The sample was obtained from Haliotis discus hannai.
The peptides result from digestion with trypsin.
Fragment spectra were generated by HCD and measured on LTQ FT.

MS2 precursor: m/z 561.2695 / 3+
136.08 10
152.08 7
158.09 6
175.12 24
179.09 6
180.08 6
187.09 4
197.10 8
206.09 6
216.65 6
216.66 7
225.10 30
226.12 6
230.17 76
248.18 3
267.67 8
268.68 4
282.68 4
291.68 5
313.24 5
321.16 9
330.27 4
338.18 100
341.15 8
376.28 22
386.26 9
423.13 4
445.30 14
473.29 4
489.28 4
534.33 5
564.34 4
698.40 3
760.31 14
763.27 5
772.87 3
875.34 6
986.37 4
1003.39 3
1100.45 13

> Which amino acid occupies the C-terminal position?
R, arginine.

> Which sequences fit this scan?
HSK(tmt)PQDC(cam)FDYR [confident, 99%]

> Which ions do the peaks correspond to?
| m/z | ion |
|---|---|
| 136.08 | imm. Y |
| 158.09 | y1-NH3+ |
| 175.12 | y1+ |
| 197.10 | a2+ |
| 225.10 | b2+ |
| 226.12 | internal PQ |
| 230.17 | intact tag |
| 282.68 | b3-H2O++ |
| 291.68 | b3++ |
| 321.16 | y2-NH3+ |
| 338.18 | y2+ |
| 341.15 | internal PQD |
| 423.13 | internal DC(cam)F |
| 445.30 | internal SK(tmt) |
| 564.34 | b3-H2O+ |
| 698.40 | internal K(tmt)PQD |
| 760.31 | y5+ |
| 763.27 | internal PQDC(cam)FD |
| 772.87 | y10++ |
| 875.34 | y6+ |
| 986.37 | y7-NH3+ |
| 1003.39 | y7+ |
| 1100.45 | y8+ |

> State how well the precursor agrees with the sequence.
Against the calculated m/z of 561.2700, the error is -0.9 ppm.